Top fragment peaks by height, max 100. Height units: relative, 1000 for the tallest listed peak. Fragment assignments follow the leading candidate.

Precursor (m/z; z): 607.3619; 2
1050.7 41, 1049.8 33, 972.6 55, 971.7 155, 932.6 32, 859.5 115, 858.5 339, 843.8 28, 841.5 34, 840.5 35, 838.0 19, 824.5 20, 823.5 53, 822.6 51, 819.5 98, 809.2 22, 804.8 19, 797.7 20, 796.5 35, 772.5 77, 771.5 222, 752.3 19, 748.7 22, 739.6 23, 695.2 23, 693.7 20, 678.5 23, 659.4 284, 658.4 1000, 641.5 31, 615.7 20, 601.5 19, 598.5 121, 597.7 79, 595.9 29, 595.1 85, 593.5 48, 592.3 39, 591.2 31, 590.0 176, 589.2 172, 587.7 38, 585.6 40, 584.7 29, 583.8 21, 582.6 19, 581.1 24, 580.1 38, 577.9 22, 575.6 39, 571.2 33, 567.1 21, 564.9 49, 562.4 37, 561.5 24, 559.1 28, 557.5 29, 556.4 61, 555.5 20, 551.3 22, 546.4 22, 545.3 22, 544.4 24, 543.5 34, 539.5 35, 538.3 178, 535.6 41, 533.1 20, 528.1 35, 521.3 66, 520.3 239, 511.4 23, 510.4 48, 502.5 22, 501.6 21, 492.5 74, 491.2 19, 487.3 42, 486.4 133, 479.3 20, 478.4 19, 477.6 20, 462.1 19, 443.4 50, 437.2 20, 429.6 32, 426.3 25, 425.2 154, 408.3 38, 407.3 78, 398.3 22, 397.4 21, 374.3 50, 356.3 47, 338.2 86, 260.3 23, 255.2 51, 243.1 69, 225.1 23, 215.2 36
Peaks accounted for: a2 at 215.2, b2-H2O at 225.1, b2 at 243.1, y2 at 260.3, b3-H2O at 338.2, y3 at 374.3, b4-H2O at 425.2, b4-H2O M+1 at 426.3, y9²⁺ at 486.4, y4 at 487.3, b5-H2O at 538.3, b5-H2O M+1 at 539.5, b5 at 556.4, b5 M+1 at 557.5, parent-H2O²⁺ at 598.5, y6 at 658.4, y6 M+1 at 659.4, y7 at 771.5, y7 M+1 at 772.5, b8-NH3 at 823.5, b8-NH3 M+1 at 824.5, y8 at 858.5, y8 M+1 at 859.5, y9 at 971.7, y9 M+1 at 972.6, b10-NH3 at 1050.7
Match: ELLSIGNLNLK [0.99]
PTMs: none
Elemental formula: C54H96N14O17
Mass error: +1.2 ppm
Matched intensity: 54%
Cleavages seen: 7 of 10
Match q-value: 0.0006

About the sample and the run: The sample comes from Clostridioides difficile 050-P50-2011. The sample: material: cells (cytoplasmic proteome); genotype: wild type; treatment: high iron; dose: 15 µM iron; time: exponential growth phase; medium: Clostridium difficile minimal medium (CDMM). The enzyme used for digestion was trypsin. Spectra were recorded on LTQ Orbitrap Elite using CID fragmentation. Low-resolution MS/MS; allow 0.5 m/z on fragment masses.